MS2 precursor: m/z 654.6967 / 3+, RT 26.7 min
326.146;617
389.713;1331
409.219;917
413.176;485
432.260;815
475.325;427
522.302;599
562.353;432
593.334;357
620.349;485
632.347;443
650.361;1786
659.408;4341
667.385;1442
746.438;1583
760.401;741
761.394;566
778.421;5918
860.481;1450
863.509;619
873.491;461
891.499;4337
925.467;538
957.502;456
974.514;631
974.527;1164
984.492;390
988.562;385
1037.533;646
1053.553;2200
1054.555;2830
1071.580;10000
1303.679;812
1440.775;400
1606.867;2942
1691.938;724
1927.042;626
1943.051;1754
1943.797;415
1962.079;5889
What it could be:
#1 GTIHLQQLPNNSPSSLKK (99%)
Chemical formula: C85H144N26O27
Monoisotopic mass: 1961.0694 Da
Precursor mass error: -0.6 ppm
Intensity explained: 81%
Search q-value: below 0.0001
Organism: Caulobacter vibrioides
Precursor neutral mass: 1961.068 Da
Annotation:
ion	m/z
int(PNN)	326.146
b7++	389.713
b4	409.219
int(PNNS)	413.176
y4	475.325
b5	522.302
y5	562.353
b6-H2O	632.347
b6	650.361
y6	659.408
y7	746.438
b7-H2O	760.401
b7-NH3	761.394
b7	778.421
y8	860.481
a8	863.509
b8-H2O	873.491
b8	891.499
y9-NH3	957.502
y9	974.527
b9	988.562
y10-H2O	1053.553
y10-NH3	1054.555
y10	1071.580
b12	1303.679
y13	1440.775
precursor	1962.079

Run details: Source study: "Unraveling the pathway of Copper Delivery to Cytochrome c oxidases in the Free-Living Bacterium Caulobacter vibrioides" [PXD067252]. Sample species: Caulobacter vibrioides NA1000. Conditions of this sample: strain: NA1000; material: whole cells. The proteins had been digested by trypsin. The instrument was timsTOF Pro.